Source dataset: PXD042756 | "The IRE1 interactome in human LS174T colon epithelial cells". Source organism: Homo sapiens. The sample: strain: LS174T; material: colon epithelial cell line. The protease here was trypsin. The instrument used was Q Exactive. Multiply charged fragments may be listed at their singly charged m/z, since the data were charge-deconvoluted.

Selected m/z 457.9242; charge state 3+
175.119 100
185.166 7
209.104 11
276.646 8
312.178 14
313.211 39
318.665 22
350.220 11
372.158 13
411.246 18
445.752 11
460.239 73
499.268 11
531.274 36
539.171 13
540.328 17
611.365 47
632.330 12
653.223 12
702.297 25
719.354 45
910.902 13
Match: KRPASLSTAPSEK
Estimated probability: 90%
Runners-up: n/a
Modified residues: none
Formula: C58H102N18O20
Theoretical neutral mass: 1370.7518 Da
Share of listed intensity explained: 33%
Protein match: Centrosomal protein of 131 kDa (CEP131, Q9UPN4)
Taxon: Homo sapiens
Measured neutral mass: 1370.751 Da
Stretches of unproven order: K1-S5, P10-K13
Annotated peaks: 460.24 is y4 | 531.27 is y5 | 540.33 is b5 | 632.33 is y6 | 719.35 is y7